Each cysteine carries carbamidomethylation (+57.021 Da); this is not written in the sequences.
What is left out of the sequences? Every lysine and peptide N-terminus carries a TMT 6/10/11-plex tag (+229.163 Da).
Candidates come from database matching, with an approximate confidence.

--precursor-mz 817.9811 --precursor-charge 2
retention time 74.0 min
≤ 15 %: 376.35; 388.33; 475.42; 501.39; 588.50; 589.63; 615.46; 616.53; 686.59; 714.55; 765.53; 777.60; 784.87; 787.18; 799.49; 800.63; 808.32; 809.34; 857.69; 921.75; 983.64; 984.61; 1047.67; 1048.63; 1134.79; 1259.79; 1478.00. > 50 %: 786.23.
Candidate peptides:
#1 ASINVAM[Oxidation]DLVK (high, 90%)
Formula: C66[13C]8H129N15[15N]2O21S | Mass error: -0.1 ppm | Share of listed intensity explained: 18% | Cleavages seen: 7 of 10 | Protein's organism: Synechococcus elongatus | Precursor neutral mass: 1633.948 Da
Labelled peaks:
588.50 y3
1047.67 b8
809.34 precursor-H2O^2+
376.35 y1
714.55 b5
615.46 b4
589.63 y3 13C
501.39 b3
1259.79 b10
475.42 y2
1048.63 b8 13C
388.33 b2

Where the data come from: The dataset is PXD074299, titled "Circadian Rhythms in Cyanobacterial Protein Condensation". The specimen is from Synechococcus elongatus PCC 7942 = FACHB-805. Sample details: strain: PCC 7942; time: dusk; extract: insoluble pellet fraction. Protease: trypsin. Instrument and fragmentation method: Orbitrap Fusion Lumos, CID. Expect fragment mass errors of up to 0.5 m/z.